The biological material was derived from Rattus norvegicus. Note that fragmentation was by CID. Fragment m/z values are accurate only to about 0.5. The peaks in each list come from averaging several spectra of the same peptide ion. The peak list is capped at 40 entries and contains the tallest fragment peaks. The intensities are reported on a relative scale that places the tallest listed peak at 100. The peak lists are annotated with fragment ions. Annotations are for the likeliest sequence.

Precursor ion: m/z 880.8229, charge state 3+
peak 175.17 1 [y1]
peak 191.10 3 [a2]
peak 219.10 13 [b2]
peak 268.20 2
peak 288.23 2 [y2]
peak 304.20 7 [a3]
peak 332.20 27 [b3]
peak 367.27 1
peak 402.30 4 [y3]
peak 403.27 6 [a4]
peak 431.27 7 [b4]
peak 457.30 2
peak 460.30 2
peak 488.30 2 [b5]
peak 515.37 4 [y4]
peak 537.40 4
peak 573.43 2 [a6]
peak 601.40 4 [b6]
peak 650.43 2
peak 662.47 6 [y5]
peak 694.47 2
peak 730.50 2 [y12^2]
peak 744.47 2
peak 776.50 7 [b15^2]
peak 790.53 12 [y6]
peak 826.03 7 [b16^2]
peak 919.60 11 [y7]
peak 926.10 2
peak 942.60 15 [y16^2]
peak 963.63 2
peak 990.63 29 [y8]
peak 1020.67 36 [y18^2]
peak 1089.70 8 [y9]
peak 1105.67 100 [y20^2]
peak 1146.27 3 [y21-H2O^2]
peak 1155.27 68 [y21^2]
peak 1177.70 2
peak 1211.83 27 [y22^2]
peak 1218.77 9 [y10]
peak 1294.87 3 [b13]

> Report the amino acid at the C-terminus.
R (arginine).

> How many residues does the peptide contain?
Number of residues: 24.

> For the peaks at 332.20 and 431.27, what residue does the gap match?
They sit 99.07 apart, and that matches valine (V) (residue mass 99.07).

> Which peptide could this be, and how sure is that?
M[Oxidation]ALVGLGVSHSILKEVAEQFLNIR (confidence 0.99)